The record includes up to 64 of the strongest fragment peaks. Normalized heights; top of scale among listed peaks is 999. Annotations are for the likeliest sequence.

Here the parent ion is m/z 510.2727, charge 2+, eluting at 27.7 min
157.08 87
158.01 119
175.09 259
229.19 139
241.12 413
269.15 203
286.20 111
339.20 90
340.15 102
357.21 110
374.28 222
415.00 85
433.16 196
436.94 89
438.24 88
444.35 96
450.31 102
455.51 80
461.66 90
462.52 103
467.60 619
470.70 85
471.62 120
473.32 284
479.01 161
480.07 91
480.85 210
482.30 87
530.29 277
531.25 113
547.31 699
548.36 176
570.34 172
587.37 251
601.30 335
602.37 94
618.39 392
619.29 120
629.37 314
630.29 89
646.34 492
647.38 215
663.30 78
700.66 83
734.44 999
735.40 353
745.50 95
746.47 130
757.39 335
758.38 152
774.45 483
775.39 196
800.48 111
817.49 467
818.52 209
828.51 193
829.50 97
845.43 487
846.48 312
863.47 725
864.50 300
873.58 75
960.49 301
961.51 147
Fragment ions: 175.09 y1 +R; 374.28 y3 +QA; 473.32 y4 +V; 587.37 y5 +N; 734.44 y6 +F; 863.47 y7 +E; 286.20 b2 +RE; 433.16 b3 +F; 547.31 b4 +N; 646.34 b5 +V; 774.45 b6 +Q; 845.43 b7 +A; 157.08 y1-H2O; 229.19 y2-NH3; 357.21 y3-NH3; 570.34 y5-NH3; 269.15 b2-NH3; 530.29 b4-NH3; 629.37 b5-NH3; 757.39 b6-NH3; 828.51 b7-NH3; 746.47 a6; 531.25 b4-NH3 13C; 548.36 b4 13C; 630.29 b5-NH3 13C; 647.38 b5 13C; 735.40 y6 13C; 758.38 b6-NH3 13C; 775.39 b6 13C; 829.50 b7-NH3 13C; 846.48 b7 13C; 864.50 y7 13C
Sequences that fit:
#1 REFNVQAR	0.99
Chemical formula: C43H70N16O13
Calculated monoisotopic mass: 1018.5308 Da
Precursor mass error: +0.0 ppm
Intensity explained: 63%
Species: Mesomycoplasma hyopneumoniae
Order not fixed by the main ion series: none

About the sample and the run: Species listed for the study: Mesomycoplasma hyopneumoniae 232 and Mycoplasma feriruminatoris. Recorded for this sample: strain: 232; material: cells; medium: Hayflick medium without glucose with 0.5% sodium pyruvate; time: 48 h growth. Enzyme used for proteolysis: trypsin. The measurements used LTQ Orbitrap Velos as the mass spectrometer and CID for fragmentation. Low-resolution MS/MS; allow 0.5 m/z on fragment masses.